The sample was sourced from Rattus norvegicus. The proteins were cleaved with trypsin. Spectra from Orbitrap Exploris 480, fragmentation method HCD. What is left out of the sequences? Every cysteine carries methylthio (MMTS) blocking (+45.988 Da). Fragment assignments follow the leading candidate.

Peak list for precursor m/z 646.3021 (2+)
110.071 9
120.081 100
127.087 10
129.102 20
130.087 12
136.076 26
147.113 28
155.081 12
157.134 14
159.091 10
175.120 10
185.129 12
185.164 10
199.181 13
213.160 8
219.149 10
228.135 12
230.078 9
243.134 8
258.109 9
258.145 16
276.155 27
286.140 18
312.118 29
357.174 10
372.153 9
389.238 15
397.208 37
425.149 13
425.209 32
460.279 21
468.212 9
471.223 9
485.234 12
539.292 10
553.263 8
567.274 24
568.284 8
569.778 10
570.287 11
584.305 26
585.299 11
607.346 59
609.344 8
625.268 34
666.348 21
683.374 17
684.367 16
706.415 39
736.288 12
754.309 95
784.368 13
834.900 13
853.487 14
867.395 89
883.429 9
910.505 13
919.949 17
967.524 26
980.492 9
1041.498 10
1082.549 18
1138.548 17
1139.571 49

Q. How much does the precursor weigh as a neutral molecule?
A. M = (m/z − 1.00728) × 2 = 1290.590 Da.

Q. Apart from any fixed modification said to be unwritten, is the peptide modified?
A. Yes. What should be reported: cyclisation to pyroglutamate on the N-terminus.

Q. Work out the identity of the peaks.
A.
147.113 → y1
276.155 → y2
425.149 → y3
625.268 → y5
754.309 → y6
867.395 → y7
980.492 → y8
312.118 → b3
425.209 → b4
129.102 → y1-18
130.087 → y1-17
258.145 → y2-18
397.208 → a4

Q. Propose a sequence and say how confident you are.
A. [Gln->pyro-Glu]-QEALIESLCEK (firm)
Probable co-eluting peptide: LNAGEVVIGDGGFVFALEK (3+, m/z 645.68): b2 228.135, y3 389.238, y4 460.279, b5 485.234, b6 584.305, y5 607.346, b7 683.374, y6 706.415, y7 853.487, y8 910.505, y9 967.524, b12 1082.549, y11 1139.571